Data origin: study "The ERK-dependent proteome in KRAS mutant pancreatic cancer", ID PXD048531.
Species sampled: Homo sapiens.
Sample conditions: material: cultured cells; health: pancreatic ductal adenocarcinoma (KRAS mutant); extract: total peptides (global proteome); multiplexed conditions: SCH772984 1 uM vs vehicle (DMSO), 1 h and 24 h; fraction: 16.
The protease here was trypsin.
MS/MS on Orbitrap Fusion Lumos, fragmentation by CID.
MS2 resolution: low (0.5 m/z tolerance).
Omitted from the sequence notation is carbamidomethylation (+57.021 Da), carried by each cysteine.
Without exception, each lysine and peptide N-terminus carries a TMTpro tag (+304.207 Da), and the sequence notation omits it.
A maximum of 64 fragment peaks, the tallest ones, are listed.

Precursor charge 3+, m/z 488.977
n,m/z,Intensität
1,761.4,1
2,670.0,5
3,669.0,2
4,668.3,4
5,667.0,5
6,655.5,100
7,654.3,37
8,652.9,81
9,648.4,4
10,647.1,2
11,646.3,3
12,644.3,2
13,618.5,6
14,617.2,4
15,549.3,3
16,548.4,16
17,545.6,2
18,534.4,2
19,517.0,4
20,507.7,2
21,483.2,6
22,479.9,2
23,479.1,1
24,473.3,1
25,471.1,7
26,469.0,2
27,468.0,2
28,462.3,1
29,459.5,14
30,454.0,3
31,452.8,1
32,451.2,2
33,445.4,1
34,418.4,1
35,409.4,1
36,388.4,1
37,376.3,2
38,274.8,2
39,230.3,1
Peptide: ASANLRPK
Confidence: high
Mods: only the fixed ones
Share of listed intensity explained: 15%
Bond coverage: 4 of 7
From protein: General transcription factor 3C polypeptide 1 (GTF3C1, Q12789)
Taxon: Homo sapiens
Fragment assignments: 376.3 -> b1 | 451.2 -> y1 | 459.5 -> b6(2+) | 483.2 -> parent-H2O(3+) | 507.7 -> b7(2+) | 548.4 -> y2 | 549.3 -> y2+i | 648.4 -> b4